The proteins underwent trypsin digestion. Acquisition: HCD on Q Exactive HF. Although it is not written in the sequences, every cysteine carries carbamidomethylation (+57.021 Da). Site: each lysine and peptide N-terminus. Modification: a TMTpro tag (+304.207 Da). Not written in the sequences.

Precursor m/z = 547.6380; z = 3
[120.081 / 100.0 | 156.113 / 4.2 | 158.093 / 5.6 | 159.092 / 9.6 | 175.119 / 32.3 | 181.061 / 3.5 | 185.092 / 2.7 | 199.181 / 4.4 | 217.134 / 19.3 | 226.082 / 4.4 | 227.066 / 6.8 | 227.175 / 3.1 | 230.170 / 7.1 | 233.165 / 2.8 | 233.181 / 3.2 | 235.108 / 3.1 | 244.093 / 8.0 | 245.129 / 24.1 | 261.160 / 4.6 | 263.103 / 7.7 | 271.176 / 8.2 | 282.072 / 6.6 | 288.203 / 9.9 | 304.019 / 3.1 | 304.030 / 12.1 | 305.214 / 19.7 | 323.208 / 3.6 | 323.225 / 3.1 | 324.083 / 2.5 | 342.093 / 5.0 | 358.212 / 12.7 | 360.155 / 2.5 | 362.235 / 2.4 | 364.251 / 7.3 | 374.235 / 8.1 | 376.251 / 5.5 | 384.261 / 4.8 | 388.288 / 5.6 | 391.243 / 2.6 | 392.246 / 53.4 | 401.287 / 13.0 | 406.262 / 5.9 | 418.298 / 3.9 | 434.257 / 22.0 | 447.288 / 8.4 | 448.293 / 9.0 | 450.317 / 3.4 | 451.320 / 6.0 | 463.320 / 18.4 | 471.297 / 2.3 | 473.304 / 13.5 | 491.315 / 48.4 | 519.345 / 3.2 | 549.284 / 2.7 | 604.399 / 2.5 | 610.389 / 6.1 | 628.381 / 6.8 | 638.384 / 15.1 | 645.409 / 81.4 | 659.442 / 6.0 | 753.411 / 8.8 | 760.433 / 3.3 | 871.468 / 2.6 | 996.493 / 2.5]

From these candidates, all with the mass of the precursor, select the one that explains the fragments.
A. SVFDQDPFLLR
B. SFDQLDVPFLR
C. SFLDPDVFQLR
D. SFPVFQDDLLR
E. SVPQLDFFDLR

Choose A, SVFDQDPFLLR.

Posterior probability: 0.99
Peak annotations: Imm-F 120.081; y1-NH3 158.093; y1 175.119; internal-LL-CO 199.181; internal-PF-CO 217.134; internal-LL 227.175; internal-FL-CO 233.165; internal-FD-CO 235.108; internal-DQ 244.093; internal-PF 245.129; internal-FL 261.160; internal-FD 263.103; y2-NH3 271.176; y2 288.203; whole tag 305.214; y5^2 323.208; internal-PFL 358.212; internal-DPF 360.155; a1 364.251; y3-NH3 384.261; b1 392.246; y3 401.287; a2 463.320; internal-PFLL 471.297; b2-H2O 473.304; b2 491.315; a3 610.389; y5-NH3 628.381; b3 638.384; y5 645.409; b4 753.411; y6 760.433; y7-NH3 871.468; b6 996.493